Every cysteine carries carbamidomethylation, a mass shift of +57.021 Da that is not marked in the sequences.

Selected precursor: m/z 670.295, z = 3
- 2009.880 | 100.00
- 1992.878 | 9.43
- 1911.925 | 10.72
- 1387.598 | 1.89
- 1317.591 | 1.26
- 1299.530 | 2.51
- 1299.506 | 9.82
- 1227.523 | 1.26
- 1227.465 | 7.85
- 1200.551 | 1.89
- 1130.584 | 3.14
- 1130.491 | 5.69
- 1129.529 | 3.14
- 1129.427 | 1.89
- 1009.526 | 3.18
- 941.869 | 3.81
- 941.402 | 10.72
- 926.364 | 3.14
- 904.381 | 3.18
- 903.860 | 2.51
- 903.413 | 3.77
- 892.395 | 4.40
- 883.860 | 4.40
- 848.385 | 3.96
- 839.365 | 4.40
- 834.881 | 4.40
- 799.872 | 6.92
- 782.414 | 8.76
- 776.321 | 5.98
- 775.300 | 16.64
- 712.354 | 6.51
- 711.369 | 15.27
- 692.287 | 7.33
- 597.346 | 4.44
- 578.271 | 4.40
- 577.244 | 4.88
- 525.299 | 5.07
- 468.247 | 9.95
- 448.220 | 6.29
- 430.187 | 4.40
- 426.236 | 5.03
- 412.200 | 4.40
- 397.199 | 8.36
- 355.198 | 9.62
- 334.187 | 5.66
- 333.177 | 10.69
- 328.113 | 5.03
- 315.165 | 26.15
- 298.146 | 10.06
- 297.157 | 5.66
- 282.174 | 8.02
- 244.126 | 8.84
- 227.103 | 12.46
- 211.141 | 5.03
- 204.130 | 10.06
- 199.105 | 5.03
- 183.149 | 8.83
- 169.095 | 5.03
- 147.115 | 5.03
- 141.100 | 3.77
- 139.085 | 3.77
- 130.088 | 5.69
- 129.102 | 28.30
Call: KDAPIADAPEKT(ph)DEDEGK
Confidence: almost certain, 99%
Runners-up: none close
PTMs: phosphorylation on T12
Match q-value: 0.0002
Neutral mass: 2007.863 Da
Fragment assignments: 129.10 (y1-H2O) | 315.17 (b3) | 775.30 (y7-H3PO4) | 711.37 (b7) | 227.10 (b2-NH3) | 333.18 (y3) | 204.13 (y2) | 355.20 (internal PEK) | 244.13 (b2) | 782.41 (b8) | 1227.47 (y10) | 692.29 (y6) | 130.09 (y1-NH3) | 297.16 (b3-H2O) | 525.30 (b5) | 147.12 (y1) | 426.24 (internal APEK) | 577.24 (y5) | 430.19 (y4-H2O) | 839.37 (y15-NH3++) | 903.41 (y8-H3PO4) | 1200.55 (y11-H3PO4) | 1317.59 (b12)

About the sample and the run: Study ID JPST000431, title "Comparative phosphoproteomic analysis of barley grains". Digestion was done with trypsin. Mass spectrometer used: TripleTOF 5600.